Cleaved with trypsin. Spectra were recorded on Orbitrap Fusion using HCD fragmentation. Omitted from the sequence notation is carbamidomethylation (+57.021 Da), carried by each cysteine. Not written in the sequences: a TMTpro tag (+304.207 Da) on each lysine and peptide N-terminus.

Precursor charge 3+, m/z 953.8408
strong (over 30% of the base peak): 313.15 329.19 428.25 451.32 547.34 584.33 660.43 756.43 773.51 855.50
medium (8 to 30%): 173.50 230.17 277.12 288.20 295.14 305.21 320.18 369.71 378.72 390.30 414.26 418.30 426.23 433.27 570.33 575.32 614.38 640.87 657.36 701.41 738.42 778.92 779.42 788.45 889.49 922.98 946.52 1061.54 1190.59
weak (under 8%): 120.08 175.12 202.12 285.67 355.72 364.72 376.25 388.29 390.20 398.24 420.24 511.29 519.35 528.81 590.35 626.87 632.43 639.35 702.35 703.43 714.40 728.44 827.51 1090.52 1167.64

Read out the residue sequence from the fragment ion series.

The neutral mass is 2858.501 Da for the 3+ precursor at m/z 953.8408.

The y ions, taken from the C-terminus, build up from water plus a proton (19.018):
y1 451.32: +432.30 = K(+304.21)
y2 614.38: +163.06 = Y
y3 701.41: +87.03 = S
y4 788.45: +87.04 = S
y5 889.49: +101.04 = T
y6 946.52: +57.03 = G
y7 1061.54: +115.02 = D
y8 1190.59: +129.05 = E
Whole peptide (MH+) minus the last y ion: 1668.92 = a gap, left open

b series, N-terminal residue first, counted from a proton (1.007):
b1 433.27: +432.26 = Q with the terminal +304.21
b2 570.33: +137.06 = H
b3 657.36: +87.03 = S
b4 756.43: +99.07 = V
b5 855.50: +99.07 = V
b ion 1167.64: +312.14 = a gap, left open

Joining the ladders at b 1167.64 and y 1190.59: 502.29 = a gap, left open

Reading, N- to C-terminus: QHSVV[gap 312.14][gap 502.29]EDGTSSYK (unresolved stretches are given as masses).

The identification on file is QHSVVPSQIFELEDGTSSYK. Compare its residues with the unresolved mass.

312.14: PSQ, 312.143 by calculation
502.29: IFEL, 502.279 by calculation
The peptide's calculated mass is 2858.495 Da.

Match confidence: near certain, 99%
Peak labels: y1 +K = 451.32 | y2 +Y = 614.38 | y3 +S = 701.41 | y4 +S = 788.45 | y5 +T = 889.49 | y6 +G = 946.52 | y7 +D = 1061.54 | y8 +E = 1190.59 | b1 +Q = 433.27 | b2 +H = 570.33 | b2++ = 285.67 | b3 +S = 657.36 | b3++ = 329.19 | b4 +V = 756.43 | b4++ = 378.72 | b5 +V = 855.50 | b5++ = 428.25 | b8 +PSQ = 1167.64 | b8++ = 584.33 | b9++ +I = 640.87 | b10++ +F = 714.40 | b11++ +E = 778.92 | b3-H2O = 639.35 | b3-H2O++ = 320.18 | b4-H2O = 738.42 | b4-H2O++ = 369.71 | b7-H2O++ = 511.29 | b8-H2O++ = 575.32 | a4 = 728.44 | a5 = 827.51 | internal FE = 277.12 | internal PSQ-H2O = 295.14 | internal PSQ = 313.15 | internal IFE = 390.20 | internal PSQI = 426.23 | internal PSQIFE = 702.35 | imm(F) = 120.08 | whole tag = 305.21 | b11++ isotope = 779.42